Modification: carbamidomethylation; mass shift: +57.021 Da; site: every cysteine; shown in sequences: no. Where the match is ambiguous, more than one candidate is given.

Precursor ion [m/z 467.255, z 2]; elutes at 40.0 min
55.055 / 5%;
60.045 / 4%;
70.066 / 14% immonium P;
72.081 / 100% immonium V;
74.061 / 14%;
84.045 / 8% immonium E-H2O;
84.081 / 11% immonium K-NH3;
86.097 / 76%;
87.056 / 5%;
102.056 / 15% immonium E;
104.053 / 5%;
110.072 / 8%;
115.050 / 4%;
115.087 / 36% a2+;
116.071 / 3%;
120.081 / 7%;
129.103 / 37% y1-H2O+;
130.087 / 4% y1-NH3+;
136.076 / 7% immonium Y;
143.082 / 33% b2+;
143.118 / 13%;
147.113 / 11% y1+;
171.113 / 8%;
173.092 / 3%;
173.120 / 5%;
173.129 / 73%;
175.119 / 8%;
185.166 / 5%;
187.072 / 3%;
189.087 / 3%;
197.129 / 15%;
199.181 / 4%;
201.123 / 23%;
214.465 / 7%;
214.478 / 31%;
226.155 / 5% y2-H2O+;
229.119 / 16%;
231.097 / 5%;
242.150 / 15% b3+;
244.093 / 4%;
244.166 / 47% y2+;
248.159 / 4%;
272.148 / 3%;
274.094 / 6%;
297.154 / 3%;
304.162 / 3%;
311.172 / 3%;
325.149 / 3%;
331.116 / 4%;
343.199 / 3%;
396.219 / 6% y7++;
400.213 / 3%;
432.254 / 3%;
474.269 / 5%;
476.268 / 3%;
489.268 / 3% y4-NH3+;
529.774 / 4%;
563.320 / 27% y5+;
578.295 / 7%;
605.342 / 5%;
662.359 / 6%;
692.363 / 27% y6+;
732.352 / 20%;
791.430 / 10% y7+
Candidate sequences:
#1 AAVEGYVPK [almost certain]
PTMs: none | Elemental formula: C43H68N10O13 | Calculated monoisotopic mass: 932.4967 Da | Bonds covered: 5 of 8 | Neutral mass: 932.495 Da

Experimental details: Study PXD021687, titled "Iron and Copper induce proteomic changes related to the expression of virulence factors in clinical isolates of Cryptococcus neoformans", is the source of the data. The sample was taken from Cryptococcus neoformans VNI. Sample conditions: strain: clinical isolate 2807 (VNI); material: cytoplasmic protein extract of yeast cells; medium: minimal medium. Proteins were cut into peptides with trypsin. MS used: Q Exactive HF.